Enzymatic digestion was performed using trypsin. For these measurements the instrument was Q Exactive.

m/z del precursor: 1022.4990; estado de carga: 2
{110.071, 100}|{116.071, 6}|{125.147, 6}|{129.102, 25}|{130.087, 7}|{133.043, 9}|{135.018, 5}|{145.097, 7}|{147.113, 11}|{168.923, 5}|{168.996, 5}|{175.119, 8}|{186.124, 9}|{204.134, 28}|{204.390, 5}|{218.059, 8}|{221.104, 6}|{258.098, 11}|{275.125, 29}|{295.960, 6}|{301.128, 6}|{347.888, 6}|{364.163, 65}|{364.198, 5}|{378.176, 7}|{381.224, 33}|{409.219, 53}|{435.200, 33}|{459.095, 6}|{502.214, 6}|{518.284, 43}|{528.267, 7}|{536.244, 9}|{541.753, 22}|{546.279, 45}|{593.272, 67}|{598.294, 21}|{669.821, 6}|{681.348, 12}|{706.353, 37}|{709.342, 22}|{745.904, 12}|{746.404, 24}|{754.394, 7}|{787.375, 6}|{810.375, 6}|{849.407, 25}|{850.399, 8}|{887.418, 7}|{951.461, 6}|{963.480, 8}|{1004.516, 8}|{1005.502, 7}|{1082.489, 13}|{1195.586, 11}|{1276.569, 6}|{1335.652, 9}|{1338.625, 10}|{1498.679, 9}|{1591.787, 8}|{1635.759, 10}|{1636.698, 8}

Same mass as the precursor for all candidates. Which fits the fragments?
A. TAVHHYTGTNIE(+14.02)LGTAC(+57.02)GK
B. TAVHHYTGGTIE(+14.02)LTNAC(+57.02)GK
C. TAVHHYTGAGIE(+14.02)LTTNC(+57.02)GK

TAVHHYTGTNIE(+14.02)LGTAC(+57.02)GK, choice A.

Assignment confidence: very likely
Fragment assignments:
m/z 147.113: y1
m/z 204.134: y2
m/z 364.163: y3
m/z 435.200: y4
m/z 536.244: y5
m/z 593.272: y6
m/z 706.353: y7
m/z 849.407: y8
m/z 1335.652: y13
m/z 1635.759: y15
m/z 409.219: b4
m/z 546.279: b5
m/z 709.342: b6
m/z 810.375: b7
m/z 1082.489: b10
m/z 541.753: b10++
m/z 1195.586: b11
m/z 598.294: b11++
m/z 1338.625: b12
m/z 669.821: b12++
m/z 129.102: y1-H2O
m/z 130.087: y1-NH3
m/z 186.124: y2-H2O
m/z 963.480: y18-NH3++
m/z 528.267: b5-H2O
m/z 1591.787: b15-H2O
m/z 145.097: a2
m/z 381.224: a4
m/z 518.284: a5
m/z 681.348: a6
m/z 218.059: int C(+57.02)G
m/z 275.125: int HH
m/z 301.128: int HY
m/z 110.071: Imm-H
m/z 133.043: Imm-C(cam)